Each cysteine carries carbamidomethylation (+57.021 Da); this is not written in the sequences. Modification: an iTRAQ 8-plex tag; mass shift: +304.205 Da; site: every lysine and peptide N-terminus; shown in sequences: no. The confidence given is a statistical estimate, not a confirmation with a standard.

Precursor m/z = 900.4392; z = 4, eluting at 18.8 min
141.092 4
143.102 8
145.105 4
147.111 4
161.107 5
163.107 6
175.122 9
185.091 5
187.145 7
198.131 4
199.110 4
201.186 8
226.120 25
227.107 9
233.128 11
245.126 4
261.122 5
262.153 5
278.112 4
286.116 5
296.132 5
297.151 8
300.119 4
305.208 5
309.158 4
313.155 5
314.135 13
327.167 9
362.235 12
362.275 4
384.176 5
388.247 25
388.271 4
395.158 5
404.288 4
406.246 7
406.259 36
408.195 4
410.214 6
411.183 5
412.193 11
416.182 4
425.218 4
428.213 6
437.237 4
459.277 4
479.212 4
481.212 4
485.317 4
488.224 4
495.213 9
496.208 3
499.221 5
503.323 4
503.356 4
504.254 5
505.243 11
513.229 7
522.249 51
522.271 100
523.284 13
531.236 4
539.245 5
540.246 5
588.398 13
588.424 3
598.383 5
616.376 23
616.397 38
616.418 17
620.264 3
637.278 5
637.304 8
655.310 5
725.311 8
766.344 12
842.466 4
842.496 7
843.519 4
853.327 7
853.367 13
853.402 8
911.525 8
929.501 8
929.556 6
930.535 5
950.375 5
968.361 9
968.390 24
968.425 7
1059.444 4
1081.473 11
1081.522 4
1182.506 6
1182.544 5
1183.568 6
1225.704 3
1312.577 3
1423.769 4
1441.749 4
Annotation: 175.122 -> y1 +R, 262.153 -> y2 +S, 425.218 -> y3 +Y, 522.271 -> y4 +P, 637.304 -> y5 +D, 766.344 -> y6 +E, 853.367 -> y7 +S, 968.390 -> y8 +D, 1081.473 -> y9 +L, 1182.544 -> y10 +T, 406.259 -> b1 +T, 503.323 -> b2 +P, 616.397 -> b3 +I, 842.496 -> b5 +PE, 1225.704 -> b9, 1441.749 -> b11 +DT, 245.126 -> y2-NH3, 408.195 -> y3-NH3, 504.254 -> y4-H2O, 505.243 -> y4-NH3, 620.264 -> y5-NH3, 950.375 -> y8-H2O, 598.383 -> b3-H2O, 911.525 -> b6-H2O, 1423.769 -> b11-H2O, 588.398 -> a3, 309.158 -> int. TPQ-H2O, 313.155 -> int. SPQ, 314.135 -> int. PES, 327.167 -> int. TPQ, 416.182 -> int. QADT
Proposed sequence: TPIPESPQADTPQTTSGTSSETLDSEDPYSR, 99%
Modified residues: only the fixed ones
Molecular formula: C143[13C]7H236N39[15N]O62
Calculated monoisotopic mass: 3597.6749 Da
Error: +14.7 ppm
Precursor neutral mass: 3597.728 Da

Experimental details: Material from Arachis hypogaea was analysed. Proteins were proteolysed with trypsin. Acquisition instrument: TripleTOF 5600.